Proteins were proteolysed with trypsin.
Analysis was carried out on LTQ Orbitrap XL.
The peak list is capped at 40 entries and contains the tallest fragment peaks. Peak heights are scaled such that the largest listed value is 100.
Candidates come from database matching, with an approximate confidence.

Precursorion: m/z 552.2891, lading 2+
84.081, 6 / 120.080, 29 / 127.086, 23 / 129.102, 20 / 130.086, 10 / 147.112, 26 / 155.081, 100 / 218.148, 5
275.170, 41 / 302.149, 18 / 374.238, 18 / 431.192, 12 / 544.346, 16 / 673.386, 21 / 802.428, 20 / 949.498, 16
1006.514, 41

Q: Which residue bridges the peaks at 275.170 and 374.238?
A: It works out to 99.068, which fits valine (V) (residue mass 99.068).

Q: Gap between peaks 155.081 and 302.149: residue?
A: Measured gap 147.068 versus residue mass 147.068: a match to phenylalanine (F).

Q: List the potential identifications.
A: PGFEEGLVGAK
Assignment confidence: firm, 99%

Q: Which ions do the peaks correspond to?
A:
mz,ion
84.081,immonium K-NH3
120.080,immonium F
127.086,a2
129.102,y1-H2O
130.086,y1-NH3
147.112,y1
155.081,b2
218.148,y2
275.170,y3
302.149,b3
374.238,y4
431.192,b4
544.346,y6
673.386,y7
802.428,y8
949.498,y9
1006.514,y10